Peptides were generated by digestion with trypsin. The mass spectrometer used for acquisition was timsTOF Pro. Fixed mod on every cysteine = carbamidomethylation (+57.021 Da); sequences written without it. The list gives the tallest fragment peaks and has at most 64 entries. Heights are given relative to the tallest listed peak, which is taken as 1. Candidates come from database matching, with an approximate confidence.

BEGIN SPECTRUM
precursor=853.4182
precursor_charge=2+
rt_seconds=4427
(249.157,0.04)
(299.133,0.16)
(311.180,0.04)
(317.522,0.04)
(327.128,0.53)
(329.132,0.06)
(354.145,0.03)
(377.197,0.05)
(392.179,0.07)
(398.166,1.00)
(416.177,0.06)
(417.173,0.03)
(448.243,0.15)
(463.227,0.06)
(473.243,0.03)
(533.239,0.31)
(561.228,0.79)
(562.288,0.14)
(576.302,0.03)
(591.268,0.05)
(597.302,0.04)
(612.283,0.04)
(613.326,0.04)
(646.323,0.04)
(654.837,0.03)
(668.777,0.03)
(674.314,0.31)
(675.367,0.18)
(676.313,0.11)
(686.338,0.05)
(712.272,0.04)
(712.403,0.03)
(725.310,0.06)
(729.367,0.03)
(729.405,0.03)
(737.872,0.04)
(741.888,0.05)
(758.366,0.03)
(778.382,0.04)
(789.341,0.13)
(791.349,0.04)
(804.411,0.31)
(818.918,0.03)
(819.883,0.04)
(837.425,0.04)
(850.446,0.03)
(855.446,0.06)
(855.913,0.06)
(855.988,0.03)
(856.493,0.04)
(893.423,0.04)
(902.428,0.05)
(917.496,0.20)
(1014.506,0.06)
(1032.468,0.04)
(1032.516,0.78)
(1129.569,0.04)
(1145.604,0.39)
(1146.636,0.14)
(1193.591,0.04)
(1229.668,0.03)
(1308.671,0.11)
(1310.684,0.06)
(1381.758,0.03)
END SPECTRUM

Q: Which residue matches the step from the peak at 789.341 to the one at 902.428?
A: The distance between the peaks is 113.087, which fits the residue mass of leucine or isoleucine (L/I), 113.084.

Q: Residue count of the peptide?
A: 16 residues.

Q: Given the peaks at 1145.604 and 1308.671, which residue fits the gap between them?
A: Gap: 163.067 | Match: tyrosine (Y) | Residue mass: 163.063

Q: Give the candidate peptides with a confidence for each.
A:
- [-17.0265]-QSGAAYIDLELNATEK [firm, 99%]

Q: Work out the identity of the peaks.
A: 299.13 [a4]; 327.13 [b4]; 377.20 [y3]; 392.18 [internal YID]; 398.17 [b5]; 416.18 [internal NATE]; 448.24 [y4]; 533.24 [a6]; 561.23 [b6]; 562.29 [y5]; 646.32 [y11-NH3^2]; 654.84 [y11^2]; 674.31 [b7]; 675.37 [y6]; 789.34 [b8]; 804.41 [y7]; 902.43 [b9]; 917.50 [y8]; 1014.51 [y9-H2O]; 1032.52 [y9]; 1145.60 [y10]; 1308.67 [y11]

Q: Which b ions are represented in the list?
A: b4, b5, b6, b7, b8 and b9.

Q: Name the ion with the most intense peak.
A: The peak at m/z 398.166 belongs to b5, i.e. the first 5 residues (QSGAA), charge 1+.